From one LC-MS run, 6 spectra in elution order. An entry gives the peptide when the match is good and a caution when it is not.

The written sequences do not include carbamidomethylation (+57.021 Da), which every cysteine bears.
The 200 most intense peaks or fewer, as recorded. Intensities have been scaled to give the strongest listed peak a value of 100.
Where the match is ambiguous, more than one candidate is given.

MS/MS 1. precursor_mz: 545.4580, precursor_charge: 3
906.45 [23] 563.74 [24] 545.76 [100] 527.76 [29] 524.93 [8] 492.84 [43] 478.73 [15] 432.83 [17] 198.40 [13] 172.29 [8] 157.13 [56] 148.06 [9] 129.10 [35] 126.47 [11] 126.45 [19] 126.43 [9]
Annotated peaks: no assignments
Candidate: no reliable match

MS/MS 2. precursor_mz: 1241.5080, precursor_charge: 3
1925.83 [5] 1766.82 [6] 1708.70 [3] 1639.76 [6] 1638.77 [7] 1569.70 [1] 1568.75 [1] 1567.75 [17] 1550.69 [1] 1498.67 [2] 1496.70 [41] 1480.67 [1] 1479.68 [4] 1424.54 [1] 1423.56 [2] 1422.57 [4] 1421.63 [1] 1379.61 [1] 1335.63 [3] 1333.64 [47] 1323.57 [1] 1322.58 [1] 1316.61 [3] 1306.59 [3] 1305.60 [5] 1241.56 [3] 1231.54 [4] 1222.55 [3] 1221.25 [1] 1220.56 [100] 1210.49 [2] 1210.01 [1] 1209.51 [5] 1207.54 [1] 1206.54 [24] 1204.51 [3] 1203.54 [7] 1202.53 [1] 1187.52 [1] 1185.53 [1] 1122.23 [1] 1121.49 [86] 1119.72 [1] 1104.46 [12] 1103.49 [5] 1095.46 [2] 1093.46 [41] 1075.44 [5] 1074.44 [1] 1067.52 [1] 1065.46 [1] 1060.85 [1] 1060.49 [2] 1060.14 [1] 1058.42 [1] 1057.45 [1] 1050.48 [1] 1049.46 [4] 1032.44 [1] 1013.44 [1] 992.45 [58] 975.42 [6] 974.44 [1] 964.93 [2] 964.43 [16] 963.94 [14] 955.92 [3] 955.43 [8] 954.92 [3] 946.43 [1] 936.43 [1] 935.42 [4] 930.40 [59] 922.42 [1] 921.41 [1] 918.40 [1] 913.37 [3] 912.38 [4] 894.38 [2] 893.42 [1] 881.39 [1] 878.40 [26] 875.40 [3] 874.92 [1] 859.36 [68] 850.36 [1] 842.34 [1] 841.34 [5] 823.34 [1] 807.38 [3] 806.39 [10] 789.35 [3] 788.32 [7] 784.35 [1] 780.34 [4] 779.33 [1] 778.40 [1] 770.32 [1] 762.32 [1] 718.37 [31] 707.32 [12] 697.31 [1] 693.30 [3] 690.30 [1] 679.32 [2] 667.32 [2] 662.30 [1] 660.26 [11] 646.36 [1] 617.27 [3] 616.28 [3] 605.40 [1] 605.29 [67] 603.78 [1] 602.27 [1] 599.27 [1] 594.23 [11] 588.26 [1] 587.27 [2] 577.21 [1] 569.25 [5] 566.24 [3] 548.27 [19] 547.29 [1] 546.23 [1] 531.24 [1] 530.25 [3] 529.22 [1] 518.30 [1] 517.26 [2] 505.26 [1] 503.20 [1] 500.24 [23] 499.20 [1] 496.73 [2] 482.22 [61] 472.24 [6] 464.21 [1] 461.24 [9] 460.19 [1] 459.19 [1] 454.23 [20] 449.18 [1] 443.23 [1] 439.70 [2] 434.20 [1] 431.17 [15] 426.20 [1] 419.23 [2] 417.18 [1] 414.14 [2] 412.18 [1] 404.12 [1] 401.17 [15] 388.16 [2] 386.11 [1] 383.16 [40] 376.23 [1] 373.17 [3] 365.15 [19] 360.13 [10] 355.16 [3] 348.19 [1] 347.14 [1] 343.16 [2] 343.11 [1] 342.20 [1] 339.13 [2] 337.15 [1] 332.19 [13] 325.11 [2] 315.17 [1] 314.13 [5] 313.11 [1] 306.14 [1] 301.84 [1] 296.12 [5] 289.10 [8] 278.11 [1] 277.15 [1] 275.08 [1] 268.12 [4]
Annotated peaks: no assignments
Candidate: unidentified

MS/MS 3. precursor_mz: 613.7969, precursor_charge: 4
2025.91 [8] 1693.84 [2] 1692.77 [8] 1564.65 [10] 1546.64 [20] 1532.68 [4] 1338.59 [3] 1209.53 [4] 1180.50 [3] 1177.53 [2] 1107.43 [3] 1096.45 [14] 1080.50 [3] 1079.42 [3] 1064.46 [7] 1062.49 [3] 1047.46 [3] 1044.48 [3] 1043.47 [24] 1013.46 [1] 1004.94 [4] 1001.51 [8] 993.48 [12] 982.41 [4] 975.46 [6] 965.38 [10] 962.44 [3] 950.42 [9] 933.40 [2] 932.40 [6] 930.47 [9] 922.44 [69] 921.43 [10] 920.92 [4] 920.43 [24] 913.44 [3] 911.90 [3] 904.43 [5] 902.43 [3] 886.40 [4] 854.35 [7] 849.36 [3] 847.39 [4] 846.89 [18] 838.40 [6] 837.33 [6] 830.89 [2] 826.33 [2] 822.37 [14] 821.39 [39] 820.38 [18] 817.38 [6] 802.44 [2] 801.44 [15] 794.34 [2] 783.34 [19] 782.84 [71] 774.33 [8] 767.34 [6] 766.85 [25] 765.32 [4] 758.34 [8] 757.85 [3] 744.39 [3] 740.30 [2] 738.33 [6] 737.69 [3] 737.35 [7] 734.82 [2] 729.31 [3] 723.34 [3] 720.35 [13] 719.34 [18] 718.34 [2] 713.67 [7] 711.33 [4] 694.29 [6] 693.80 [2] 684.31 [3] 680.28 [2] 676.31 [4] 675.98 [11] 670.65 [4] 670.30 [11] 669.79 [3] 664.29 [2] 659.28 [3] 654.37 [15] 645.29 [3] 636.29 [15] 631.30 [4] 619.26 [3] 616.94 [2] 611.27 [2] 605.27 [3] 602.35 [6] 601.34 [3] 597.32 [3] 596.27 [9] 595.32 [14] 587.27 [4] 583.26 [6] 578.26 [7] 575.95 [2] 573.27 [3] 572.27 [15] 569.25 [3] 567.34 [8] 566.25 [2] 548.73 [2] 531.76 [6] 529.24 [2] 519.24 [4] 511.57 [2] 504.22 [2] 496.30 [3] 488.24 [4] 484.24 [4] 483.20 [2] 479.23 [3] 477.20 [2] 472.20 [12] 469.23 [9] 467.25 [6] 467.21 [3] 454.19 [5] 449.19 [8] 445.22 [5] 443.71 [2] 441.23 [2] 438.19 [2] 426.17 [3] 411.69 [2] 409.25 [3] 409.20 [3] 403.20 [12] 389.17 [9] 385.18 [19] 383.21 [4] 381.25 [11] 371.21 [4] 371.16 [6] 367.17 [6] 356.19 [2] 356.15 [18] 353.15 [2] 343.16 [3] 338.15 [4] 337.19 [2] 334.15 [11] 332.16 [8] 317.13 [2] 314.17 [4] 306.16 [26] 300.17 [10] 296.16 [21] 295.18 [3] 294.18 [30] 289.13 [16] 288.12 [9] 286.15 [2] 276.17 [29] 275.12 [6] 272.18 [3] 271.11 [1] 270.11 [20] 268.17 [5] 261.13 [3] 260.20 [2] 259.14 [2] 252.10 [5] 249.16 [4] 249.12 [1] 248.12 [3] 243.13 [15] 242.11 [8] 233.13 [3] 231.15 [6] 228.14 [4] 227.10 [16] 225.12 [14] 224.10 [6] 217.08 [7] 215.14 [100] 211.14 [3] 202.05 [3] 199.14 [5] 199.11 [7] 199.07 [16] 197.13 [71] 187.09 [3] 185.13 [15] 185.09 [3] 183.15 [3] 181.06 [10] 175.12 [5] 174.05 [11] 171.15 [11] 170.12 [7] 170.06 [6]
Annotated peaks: no assignments
Candidate: none found

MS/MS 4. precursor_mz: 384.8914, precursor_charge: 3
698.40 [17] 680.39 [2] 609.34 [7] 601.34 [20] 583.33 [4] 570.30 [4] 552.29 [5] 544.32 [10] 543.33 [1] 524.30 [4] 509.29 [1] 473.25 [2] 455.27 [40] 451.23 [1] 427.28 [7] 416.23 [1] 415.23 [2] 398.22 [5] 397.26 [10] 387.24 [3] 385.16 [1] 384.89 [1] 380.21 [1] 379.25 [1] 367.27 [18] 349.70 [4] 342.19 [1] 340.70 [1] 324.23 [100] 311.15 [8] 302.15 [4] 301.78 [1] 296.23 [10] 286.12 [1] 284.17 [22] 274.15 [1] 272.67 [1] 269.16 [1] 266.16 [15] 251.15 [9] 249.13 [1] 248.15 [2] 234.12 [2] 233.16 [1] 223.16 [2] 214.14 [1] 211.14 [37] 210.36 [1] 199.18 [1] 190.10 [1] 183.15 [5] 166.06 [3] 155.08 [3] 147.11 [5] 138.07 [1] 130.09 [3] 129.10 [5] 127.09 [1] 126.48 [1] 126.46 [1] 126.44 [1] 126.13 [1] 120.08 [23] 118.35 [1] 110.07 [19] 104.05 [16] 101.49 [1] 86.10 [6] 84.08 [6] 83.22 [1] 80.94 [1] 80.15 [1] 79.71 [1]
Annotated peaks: no assignments
Candidate: no reliable match

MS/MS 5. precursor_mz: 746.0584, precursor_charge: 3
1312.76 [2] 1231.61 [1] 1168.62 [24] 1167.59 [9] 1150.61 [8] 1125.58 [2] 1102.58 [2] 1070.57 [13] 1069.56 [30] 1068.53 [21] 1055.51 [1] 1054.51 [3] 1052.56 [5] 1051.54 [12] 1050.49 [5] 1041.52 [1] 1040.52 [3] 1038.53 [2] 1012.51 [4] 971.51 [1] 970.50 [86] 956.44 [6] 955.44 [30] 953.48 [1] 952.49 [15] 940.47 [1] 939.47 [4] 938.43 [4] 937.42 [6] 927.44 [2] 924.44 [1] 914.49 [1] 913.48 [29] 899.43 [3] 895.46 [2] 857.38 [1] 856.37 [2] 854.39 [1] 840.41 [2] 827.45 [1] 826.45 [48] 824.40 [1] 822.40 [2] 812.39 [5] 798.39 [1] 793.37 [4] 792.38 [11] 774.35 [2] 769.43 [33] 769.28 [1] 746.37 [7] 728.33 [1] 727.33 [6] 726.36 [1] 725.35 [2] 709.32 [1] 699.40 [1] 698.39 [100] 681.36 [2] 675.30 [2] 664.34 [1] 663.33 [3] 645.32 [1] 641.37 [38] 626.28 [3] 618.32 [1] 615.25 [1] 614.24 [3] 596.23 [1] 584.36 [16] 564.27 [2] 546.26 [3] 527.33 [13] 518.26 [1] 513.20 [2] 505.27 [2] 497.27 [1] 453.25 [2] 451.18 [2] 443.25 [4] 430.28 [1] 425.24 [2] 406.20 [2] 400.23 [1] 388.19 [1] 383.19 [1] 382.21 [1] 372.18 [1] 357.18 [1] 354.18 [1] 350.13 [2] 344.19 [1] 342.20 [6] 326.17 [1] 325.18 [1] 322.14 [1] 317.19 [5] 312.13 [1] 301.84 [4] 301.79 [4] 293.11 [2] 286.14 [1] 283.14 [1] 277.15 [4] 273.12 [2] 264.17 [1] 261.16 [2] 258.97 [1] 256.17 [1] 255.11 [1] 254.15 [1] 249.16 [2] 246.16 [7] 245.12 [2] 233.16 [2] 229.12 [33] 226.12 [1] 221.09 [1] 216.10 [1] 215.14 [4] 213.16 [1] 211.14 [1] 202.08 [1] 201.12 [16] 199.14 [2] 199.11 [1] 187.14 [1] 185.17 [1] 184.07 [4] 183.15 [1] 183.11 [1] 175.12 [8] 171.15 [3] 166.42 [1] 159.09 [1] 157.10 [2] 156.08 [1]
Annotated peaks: no assignments
Candidate: no confident match

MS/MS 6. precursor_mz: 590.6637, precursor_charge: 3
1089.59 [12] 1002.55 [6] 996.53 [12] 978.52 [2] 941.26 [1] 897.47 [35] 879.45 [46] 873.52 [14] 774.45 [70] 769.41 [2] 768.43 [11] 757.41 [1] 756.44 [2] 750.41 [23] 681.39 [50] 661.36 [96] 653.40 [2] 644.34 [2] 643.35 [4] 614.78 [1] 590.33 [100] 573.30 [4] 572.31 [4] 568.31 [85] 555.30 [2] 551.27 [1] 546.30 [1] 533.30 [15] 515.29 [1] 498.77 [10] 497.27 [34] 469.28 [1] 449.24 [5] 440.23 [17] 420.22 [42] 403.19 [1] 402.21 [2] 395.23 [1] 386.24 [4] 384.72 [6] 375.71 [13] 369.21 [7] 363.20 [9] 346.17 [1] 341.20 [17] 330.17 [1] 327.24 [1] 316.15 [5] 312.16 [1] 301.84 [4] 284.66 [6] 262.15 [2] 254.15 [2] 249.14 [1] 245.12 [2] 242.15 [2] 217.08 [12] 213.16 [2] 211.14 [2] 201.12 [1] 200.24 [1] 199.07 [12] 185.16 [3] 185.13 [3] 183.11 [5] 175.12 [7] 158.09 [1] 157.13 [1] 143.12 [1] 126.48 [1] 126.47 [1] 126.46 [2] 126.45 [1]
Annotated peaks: no assignments
Candidate: no peptide assigned

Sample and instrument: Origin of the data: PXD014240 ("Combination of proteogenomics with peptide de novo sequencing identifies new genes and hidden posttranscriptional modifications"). Sampled organism(s): Sordaria macrospora. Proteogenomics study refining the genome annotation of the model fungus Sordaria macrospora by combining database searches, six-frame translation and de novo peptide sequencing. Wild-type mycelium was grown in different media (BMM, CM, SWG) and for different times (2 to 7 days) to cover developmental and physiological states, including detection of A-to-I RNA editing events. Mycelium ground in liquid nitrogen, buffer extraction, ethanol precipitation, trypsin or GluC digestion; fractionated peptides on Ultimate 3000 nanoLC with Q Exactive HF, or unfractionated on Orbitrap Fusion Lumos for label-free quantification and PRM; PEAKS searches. Conditions of this sample: strain: R19027 (wild type); genotype: wild type; genome: PRJNA391581; material: mycelium; time: 7 days; medium: BMM liquid medium; method: trypsin digestion, pH 8. The protein sample was treated with trypsin for digestion.